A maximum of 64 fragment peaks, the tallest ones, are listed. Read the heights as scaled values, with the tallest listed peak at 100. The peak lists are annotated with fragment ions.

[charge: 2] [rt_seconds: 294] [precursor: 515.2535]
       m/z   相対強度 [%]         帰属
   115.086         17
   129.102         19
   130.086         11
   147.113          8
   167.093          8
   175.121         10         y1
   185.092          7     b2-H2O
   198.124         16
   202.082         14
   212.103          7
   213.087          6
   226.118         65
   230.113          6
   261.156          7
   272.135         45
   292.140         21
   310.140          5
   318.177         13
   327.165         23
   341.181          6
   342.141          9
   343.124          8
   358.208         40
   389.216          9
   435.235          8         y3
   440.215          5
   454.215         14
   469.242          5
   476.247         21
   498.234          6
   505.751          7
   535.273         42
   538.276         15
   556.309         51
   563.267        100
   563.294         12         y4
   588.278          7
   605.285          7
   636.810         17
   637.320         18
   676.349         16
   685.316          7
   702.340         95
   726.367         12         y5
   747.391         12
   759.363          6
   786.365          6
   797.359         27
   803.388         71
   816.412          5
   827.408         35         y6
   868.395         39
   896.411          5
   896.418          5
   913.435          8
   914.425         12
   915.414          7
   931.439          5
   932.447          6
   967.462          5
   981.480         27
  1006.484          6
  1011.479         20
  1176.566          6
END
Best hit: TTTYQYPR
Confidence: 0.90
PTMs: none
Calculated mass: 1028.4927 Da
Backbone bonds with an ion: 5 of 7

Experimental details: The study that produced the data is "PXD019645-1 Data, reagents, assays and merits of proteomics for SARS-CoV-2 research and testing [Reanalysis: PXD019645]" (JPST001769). The data also served to build spectral libraries for DIA and PRM assays of SARS-CoV-2 proteins. Proteolysis: trypsin. For these measurements the instrument was Orbitrap Fusion Lumos.